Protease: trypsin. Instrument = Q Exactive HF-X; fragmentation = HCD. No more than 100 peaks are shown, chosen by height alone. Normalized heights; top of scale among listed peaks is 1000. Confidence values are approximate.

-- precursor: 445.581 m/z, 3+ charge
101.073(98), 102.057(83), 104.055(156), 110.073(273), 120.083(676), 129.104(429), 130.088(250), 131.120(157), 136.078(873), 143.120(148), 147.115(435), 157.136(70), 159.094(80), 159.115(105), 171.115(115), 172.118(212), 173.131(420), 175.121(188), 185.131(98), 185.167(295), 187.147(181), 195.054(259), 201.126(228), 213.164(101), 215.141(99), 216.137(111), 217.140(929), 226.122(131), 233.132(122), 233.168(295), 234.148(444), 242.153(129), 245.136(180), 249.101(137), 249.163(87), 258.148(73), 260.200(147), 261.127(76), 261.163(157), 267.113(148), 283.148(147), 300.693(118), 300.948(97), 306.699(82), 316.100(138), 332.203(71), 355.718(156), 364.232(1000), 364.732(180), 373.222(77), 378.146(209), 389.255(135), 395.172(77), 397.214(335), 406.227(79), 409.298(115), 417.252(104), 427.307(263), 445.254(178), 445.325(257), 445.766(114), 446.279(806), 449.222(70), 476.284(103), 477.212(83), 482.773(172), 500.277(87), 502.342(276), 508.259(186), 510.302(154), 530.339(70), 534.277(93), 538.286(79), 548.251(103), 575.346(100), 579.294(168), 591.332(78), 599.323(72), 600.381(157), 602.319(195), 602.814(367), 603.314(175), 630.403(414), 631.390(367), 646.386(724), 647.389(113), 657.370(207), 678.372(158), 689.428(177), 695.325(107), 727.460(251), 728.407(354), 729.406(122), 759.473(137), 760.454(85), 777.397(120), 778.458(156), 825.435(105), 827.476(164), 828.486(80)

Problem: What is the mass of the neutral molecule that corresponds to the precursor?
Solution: By the relation M = (m/z − 1.00728) × 3, M is 1333.721 Da.

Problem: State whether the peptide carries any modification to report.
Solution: No modifications to list.

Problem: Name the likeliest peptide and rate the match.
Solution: LQEHVAFLYSK, probability 99%

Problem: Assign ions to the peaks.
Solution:
- 101.073: imm Q
- 102.057: imm E
- 110.073: imm H
- 120.083: imm F
- 129.104: y1-H2O
- 130.088: y1-NH3
- 136.078: imm Y
- 147.115: y1
- 216.137: y2-H2O
- 234.148: y2
- 242.153: b2
- 332.203: internal AFL
- 395.172: internal QEH
- 397.214: y3
- 482.773: y8^2
- 508.259: b4
- 510.302: y4
- 538.286: y9-H2O^2
- 602.319: y10-H2O^2
- 602.814: y10-NH3^2
- 603.314: y10-NH3^2 isotope
- 657.370: y5
- 678.372: b6
- 728.407: y6
- 729.406: y6 isotope
- 825.435: b7
- 827.476: y7
- 828.486: y7 isotope
Probable co-eluting peptide: IFTLAQAK/2 at m/z 446.28, with b2 261.163, y4 417.252, y5 530.339, y6 631.390, y7 778.458